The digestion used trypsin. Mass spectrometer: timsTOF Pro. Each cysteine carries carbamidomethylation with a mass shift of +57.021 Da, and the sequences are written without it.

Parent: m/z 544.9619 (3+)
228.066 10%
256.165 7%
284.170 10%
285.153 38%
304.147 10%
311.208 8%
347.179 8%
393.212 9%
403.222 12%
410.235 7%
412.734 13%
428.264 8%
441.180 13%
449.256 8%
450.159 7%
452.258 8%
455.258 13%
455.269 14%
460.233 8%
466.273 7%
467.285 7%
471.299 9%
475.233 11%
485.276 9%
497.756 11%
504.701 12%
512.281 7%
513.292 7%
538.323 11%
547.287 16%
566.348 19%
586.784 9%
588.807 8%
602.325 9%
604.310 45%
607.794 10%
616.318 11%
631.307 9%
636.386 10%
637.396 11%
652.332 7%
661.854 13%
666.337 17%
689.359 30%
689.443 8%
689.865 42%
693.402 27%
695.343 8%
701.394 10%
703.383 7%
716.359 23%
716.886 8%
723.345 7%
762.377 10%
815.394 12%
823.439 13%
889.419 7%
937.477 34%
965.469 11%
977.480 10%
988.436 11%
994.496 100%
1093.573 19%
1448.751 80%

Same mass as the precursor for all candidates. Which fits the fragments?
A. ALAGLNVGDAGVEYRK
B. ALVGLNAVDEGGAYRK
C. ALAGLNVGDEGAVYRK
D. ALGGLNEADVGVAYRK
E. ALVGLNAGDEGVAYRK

Choose C, ALAGLNVGDEGAVYRK. Ion matches (b and y): 10 for A, 4 for B, 12 for C, 4 for D and 7 for E.

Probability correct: 99%
Fragment matches: 466.27 = y3; 636.39 = y5; 693.40 = y6; 937.48 = y8; 994.50 = y9; 497.76 = y9++; 1093.57 = y10; 547.29 = y10++; 604.31 = y11++; 689.36 = y13++; 1448.75 = y14; 256.17 = b3; 449.26 = y3-NH3; 460.23 = y8-H2O++; 977.48 = y9-NH3; 652.33 = y12-NH3++; 716.36 = y14-NH3++; 689.87 = y13++ M+1